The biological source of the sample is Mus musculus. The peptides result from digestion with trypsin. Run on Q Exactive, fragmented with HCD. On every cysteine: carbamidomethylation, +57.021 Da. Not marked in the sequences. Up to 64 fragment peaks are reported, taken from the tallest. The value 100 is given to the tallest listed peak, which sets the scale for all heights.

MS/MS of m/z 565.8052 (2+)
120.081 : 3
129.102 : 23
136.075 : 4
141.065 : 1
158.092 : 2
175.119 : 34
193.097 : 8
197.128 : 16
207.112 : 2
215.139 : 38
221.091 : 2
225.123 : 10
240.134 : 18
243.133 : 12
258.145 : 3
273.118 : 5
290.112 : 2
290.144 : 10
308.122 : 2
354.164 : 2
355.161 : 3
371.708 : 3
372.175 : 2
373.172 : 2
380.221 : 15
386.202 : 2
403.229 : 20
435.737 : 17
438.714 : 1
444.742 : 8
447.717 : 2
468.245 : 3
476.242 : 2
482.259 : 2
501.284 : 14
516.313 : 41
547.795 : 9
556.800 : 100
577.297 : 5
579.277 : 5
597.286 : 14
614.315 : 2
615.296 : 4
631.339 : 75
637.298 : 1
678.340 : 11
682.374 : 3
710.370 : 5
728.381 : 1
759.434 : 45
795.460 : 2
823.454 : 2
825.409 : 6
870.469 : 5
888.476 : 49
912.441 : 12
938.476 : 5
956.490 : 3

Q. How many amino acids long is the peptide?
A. 9 residues in total.

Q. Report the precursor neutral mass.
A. It comes to 1129.596 Da, via (m/z − 1.00728) × 2.

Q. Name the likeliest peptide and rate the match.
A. ELEKDLIDR (0.99)

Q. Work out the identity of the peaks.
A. 175.119 is y1; 290.144 is y2; 403.229 is y3; 516.313 is y4; 631.339 is y5; 759.434 is y6; 380.221 is y6++; 888.476 is y7; 444.742 is y7++; 501.284 is y8++; 243.133 is b2; 372.175 is b3; 615.296 is b5; 728.381 is b6; 956.490 is b8; 158.092 is y1-NH3; 273.118 is y2-NH3; 386.202 is y3-NH3; 614.315 is y5-NH3; 371.708 is y6-NH3++; 870.469 is y7-H2O; 435.737 is y7-H2O++; 225.123 is b2-H2O; 354.164 is b3-H2O; 482.259 is b4-H2O; 597.286 is b5-H2O; 710.370 is b6-H2O; 823.454 is b7-H2O; 938.476 is b8-H2O; 215.139 is a2; 556.800 is prec-H2O++; 240.134 is int(EK-H2O); 258.145 is int(EK); 355.161 is int(EKD-H2O); 373.172 is int(EKD)
Probable co-eluting peptide: GYSFTTTAER (2+), giving 221.091 is b2; 308.122 is b3; 476.242 is y4; 678.340 is y6; 825.409 is y7; 912.441 is y8